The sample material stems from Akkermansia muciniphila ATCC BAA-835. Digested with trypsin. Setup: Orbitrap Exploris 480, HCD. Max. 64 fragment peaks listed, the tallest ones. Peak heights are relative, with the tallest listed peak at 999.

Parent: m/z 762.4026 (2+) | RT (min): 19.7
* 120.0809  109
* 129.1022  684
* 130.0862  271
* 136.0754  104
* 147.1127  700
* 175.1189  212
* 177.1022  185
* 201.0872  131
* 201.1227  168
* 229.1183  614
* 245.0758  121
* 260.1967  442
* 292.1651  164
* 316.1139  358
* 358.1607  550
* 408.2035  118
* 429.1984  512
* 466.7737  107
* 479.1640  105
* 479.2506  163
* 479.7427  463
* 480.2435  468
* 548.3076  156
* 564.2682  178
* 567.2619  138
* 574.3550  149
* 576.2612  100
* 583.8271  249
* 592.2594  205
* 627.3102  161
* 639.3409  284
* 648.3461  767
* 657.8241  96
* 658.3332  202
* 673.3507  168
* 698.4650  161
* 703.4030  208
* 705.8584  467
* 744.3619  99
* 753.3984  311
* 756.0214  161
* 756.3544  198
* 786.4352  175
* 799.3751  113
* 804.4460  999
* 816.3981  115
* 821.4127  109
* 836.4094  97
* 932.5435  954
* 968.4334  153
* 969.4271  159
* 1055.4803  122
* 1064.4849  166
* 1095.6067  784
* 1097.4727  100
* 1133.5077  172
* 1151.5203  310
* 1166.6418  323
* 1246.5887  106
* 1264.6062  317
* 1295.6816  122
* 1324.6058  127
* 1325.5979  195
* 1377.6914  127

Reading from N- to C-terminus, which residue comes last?
Lysine, written K.

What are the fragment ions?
[(147.11, "y1"), (260.20, "y2"), (574.36, "y5"), (703.40, "y6"), (804.45, "y7"), (932.54, "y8"), (466.77, "y8(2+)"), (1095.61, "y9"), (548.31, "y9(2+)"), (1166.64, "y10"), (583.83, "y10(2+)"), (1295.68, "y11"), (648.35, "y11(2+)"), (705.86, "y12(2+)"), (229.12, "b2"), (358.16, "b3"), (429.20, "b4"), (592.26, "b5"), (1064.48, "b9"), (1151.52, "b10"), (576.26, "b10(2+)"), (1264.61, "b11"), (1377.69, "b12"), (129.10, "y1-H2O"), (130.09, "y1-NH3"), (786.44, "y7-H2O"), (639.34, "y11-H2O(2+)"), (1133.51, "b10-H2O"), (567.26, "b10-H2O(2+)"), (1246.59, "b11-H2O"), (201.12, "a2"), (564.27, "a5"), (753.40, "prec-H2O(2+)"), (201.09, "EA internal"), (245.08, "DE internal"), (292.17, "YK internal"), (316.11, "DEA internal"), (136.08, "imm(Y)")]

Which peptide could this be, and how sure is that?
LDEAYKTENSLIK [confident, 99%]

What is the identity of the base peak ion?
The annotation at m/z 804.4460 is y7, which stands for the last 7 residues (TENSLIK), charge 1+.